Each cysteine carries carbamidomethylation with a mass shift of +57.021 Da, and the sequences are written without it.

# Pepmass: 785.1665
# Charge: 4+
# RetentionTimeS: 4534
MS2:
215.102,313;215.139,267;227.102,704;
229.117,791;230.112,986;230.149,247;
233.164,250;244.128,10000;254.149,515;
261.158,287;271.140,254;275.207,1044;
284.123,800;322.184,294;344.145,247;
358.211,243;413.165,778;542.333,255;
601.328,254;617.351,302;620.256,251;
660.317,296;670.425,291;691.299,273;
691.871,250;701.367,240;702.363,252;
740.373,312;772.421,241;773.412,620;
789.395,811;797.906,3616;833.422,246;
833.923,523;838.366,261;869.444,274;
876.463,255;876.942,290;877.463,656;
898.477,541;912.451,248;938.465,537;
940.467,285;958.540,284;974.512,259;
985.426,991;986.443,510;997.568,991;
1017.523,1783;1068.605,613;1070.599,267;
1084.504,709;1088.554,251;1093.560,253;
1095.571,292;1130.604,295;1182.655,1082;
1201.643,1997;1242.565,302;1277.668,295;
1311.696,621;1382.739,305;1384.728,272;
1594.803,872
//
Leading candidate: LDDSTKPLFLAIASAPDAENASFEFLVKK
ID confidence: very high
Mods: none; Error: +1.2 ppm; Matched intensity: 49%; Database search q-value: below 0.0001; Source protein: Oxidoreductase FAD/NAD(P)-binding domain-containing protein (PTTT1_LOCUS20174, A0A8J9SUX6)
Interpreted peaks: [(229.117, "b2+"), (230.112, "internal ASA"), (230.149, "internal TK"), (233.164, "internal LF-CO"), (261.158, "internal LF"), (275.207, "y2+"), (284.123, "internal APD"), (344.145, "b3+"), (358.211, "internal PLF"), (413.165, "b4-H2O+"), (542.333, "internal PLFLA"), (601.328, "b11++"), (660.317, "b6+"), (691.871, "y12++"), (740.373, "y13-H2O++"), (772.421, "b15++"), (789.395, "y14-NH3++"), (797.906, "y14++"), (833.422, "y15++"), (869.444, "b17-H2O++"), (876.942, "y16++"), (912.451, "y17++"), (997.568, "y8+"), (1017.523, "b9+"), (1068.605, "y9+"), (1130.604, "b10+"), (1182.655, "y10+"), (1201.643, "b11+"), (1311.696, "y11+"), (1382.739, "y12+"), (1594.803, "y14+")]

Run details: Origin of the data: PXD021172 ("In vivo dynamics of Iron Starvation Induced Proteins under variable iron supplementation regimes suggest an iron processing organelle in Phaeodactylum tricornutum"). Organism(s): Phaeodactylum tricornutum. Sample conditions: material: cells. Proteins were cut into peptides with trypsin. The peptides were measured on Q Exactive Plus.